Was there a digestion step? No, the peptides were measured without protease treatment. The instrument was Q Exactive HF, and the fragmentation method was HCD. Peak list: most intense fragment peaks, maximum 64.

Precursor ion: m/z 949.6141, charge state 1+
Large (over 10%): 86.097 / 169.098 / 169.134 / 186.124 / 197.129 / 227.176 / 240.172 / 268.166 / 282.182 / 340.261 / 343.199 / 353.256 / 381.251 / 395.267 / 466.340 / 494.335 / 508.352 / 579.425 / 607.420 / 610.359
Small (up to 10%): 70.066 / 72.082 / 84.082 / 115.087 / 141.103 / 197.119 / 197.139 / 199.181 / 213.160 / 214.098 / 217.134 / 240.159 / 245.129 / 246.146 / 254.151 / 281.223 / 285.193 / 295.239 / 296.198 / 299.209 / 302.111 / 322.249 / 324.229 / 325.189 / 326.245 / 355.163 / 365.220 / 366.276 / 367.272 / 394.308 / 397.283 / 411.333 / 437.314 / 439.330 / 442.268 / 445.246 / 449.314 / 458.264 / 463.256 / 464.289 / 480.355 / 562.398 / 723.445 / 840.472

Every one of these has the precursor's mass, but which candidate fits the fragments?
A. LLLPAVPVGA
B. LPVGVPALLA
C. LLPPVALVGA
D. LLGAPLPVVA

Candidate A, LLLPAVPVGA. Matching the b and y ions to the spectrum gives 10 for A, 0 for B, 4 for C and 2 for D.

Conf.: 0.99
Peak identities: 70.066 = Imm-P, 72.082 = Imm-V, 86.097 = Imm-L/I, 199.181 = a2, 227.176 = b2, 246.146 = y3, 254.151 = int. PVG, 268.166 = int. PAV, 282.182 = int. LPA, 296.198 = int. VPV, 324.229 = int. LLP, 325.189 = y4-H2O, 340.261 = b3, 343.199 = y4, 365.220 = int. PAVP, 381.251 = int. LPAV, 395.267 = int. LLPA, 437.314 = b4, 442.268 = y5, 464.289 = int. PAVPV, 480.355 = a5, 508.352 = b5, 579.425 = a6, 607.420 = b6, 610.359 = y7, 723.445 = y8